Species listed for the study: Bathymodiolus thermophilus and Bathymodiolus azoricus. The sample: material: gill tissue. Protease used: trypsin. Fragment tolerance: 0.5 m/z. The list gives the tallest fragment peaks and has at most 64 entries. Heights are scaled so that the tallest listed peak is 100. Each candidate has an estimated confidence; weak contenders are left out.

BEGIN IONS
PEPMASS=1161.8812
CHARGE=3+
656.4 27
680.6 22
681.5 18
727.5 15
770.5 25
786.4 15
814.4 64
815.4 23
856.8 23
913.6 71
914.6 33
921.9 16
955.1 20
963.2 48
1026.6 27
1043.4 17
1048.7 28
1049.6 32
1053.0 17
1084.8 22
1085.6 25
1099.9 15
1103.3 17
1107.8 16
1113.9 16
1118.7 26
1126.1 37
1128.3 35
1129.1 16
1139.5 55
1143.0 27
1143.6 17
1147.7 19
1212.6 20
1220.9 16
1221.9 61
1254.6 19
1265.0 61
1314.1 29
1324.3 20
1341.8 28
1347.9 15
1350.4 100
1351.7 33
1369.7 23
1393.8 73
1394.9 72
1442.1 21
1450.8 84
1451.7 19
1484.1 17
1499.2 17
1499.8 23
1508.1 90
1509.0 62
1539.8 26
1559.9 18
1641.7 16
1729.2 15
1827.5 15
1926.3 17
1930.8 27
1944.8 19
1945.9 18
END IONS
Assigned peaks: 656.4 is y6, 727.5 is y7, 770.5 is y15^2, 814.4 is y8, 815.4 is y8 13C, 913.6 is y9 or y18^2, 963.2 is y19^2, 1026.6 is y10, 1043.4 is b11, 1084.8 is y22^2, 1128.3 is y23^2, 1139.5 is y11, 1254.6 is y12, 1265.0 is y26^2, 1350.4 is y28^2, 1369.7 is y13, 1393.8 is y29^2, 1508.1 is y31^2, 1539.8 is y15, 1559.9 is b17, 1944.8 is b21, 1945.9 is b21 13C
Top candidate: GIGNQDLSGNSVSSAGDVNGDGLDDLIVSAHGAESR, probability 99%
Modifications: none | Calculated mass: 3482.6146 Da | Explained intensity: 45% | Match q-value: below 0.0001